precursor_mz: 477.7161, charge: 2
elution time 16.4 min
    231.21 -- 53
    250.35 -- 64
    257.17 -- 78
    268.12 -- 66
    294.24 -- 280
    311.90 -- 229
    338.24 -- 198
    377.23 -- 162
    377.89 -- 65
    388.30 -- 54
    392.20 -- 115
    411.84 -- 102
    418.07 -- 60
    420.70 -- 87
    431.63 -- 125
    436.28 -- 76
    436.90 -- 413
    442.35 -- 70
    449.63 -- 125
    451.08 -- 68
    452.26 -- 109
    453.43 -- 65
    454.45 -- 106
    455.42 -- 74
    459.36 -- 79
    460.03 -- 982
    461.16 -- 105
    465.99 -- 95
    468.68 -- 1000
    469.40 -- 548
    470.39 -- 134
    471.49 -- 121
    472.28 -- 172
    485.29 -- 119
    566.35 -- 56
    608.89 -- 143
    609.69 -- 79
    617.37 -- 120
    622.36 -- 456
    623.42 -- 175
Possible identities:
- GGSMHFYR: 99%
Precursor error: -0.1 ppm; Bonds covered: 5 of 7; Precursor neutral mass: 953.418 Da; Order not fixed by the main ion series: Y7-R8
Fragment assignments:
311.90 y4²⁺
338.24 y2
377.23 y5²⁺
420.70 y6²⁺
452.26 b5-H2O
468.68 parent-H2O²⁺
485.29 y3
617.37 b6
622.36 y4
623.42 y4 isotope

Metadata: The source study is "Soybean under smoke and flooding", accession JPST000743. Sample conditions: organism: Glycine max. Digestion enzyme: trypsin. MS/MS acquired on LTQ Orbitrap. MS2 resolution: low (0.5 m/z tolerance).